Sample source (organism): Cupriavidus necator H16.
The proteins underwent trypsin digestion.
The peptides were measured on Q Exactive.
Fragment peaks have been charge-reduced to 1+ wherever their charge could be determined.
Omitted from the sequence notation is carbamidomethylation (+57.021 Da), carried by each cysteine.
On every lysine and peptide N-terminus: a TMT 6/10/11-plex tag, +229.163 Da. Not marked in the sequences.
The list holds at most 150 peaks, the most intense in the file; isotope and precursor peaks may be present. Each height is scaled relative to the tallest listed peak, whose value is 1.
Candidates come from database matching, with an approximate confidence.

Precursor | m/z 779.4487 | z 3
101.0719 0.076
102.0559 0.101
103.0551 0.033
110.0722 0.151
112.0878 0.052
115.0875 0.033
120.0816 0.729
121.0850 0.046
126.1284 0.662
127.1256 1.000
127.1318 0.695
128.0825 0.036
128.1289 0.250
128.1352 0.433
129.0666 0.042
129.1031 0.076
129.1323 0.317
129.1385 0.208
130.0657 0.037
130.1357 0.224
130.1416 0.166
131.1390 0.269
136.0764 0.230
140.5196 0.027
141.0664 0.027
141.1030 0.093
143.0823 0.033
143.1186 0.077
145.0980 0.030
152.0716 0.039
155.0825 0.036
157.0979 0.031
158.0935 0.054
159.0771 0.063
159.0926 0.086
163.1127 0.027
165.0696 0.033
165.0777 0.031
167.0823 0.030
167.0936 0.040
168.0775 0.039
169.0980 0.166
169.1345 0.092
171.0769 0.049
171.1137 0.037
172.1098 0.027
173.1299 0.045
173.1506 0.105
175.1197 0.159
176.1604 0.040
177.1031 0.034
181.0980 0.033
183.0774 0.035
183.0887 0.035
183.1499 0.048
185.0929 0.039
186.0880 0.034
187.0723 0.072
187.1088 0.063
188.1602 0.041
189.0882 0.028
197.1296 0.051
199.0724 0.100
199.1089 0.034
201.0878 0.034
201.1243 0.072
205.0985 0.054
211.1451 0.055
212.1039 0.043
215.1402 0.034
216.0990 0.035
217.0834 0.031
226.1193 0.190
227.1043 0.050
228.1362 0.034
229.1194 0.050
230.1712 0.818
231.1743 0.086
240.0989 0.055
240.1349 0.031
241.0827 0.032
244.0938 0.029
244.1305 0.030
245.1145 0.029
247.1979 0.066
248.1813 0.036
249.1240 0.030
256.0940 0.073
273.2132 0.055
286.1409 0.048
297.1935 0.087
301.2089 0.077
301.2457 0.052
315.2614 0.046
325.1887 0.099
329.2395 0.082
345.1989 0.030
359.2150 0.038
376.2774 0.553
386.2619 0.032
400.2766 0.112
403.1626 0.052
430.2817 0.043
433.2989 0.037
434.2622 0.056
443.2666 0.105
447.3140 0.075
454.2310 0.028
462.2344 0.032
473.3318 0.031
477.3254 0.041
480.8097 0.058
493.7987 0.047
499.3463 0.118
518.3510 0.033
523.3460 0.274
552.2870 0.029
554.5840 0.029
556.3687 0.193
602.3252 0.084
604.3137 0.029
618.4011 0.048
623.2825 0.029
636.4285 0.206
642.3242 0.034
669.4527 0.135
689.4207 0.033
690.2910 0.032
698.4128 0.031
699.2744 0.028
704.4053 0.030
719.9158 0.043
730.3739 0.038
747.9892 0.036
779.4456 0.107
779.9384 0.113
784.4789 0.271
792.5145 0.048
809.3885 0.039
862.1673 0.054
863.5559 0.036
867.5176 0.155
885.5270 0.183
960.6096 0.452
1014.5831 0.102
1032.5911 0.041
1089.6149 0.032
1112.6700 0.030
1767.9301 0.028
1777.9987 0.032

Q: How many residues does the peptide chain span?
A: 19 residues.

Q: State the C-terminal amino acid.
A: Lysine (K)

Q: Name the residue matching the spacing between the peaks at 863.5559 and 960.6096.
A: The observed gap, 97.0537, agrees with the residue mass of proline (P), 97.0528.

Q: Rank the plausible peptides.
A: AVVGIDTFGESAPAGVLFK
How sure: 99%

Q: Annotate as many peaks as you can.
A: 101.07 int AG-CO, 102.06 imm(E), 120.08 imm(F), 121.09 imm(F) M+1, 126.13 reporter ion, 127.13 reporter ion, 127.13 reporter ion, 128.13 reporter ion, 128.14 reporter ion, 129.07 int AG, 129.10 int VG-CO, 129.13 reporter ion, 129.14 reporter ion, 130.14 reporter ion, 130.14 reporter ion, 131.14 reporter ion, 141.07 int SA-H2O, 141.10 int AP-CO, 143.12 int GI-CO, 157.10 int VG, 159.08 int SA, 169.10 int AP, 171.11 int GI, 177.10 int FG-CO, 187.07 int GE, 189.09 int DT-CO, 199.07 int DT-H2O, 201.12 int ID-CO, 205.10 int FG, 217.08 int DT, 226.12 int PAG, 228.14 int AGV, 229.12 int ID, 230.17 cleaved tag, 231.17 cleaved tag M+1, 240.13 int APA, 249.12 int TF, 273.21 a1, 286.14 int GID, 301.21 b1, 325.19 int PAGV, 376.28 y1, 400.28 b2, 480.81 y7++, 499.35 b3, 523.35 y2, 556.37 b4, 636.43 y3, 669.45 b5, 779.45 prec+++, 784.48 b6, 792.51 y5, 863.56 y6, 867.52 b7-H2O, 885.53 b7, 960.61 y7, 1014.58 b8-H2O, 1032.59 b8, 1089.61 b9

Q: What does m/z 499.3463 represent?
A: Identity of m/z 499.3463: b3 - the first 3 residues (AVV), charge 1+.

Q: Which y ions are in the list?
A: y1, y2, y3, y5, y6 and y7.

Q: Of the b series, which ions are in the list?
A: b1, b2, b3, b4, b5, b6, b7, b8 and b9.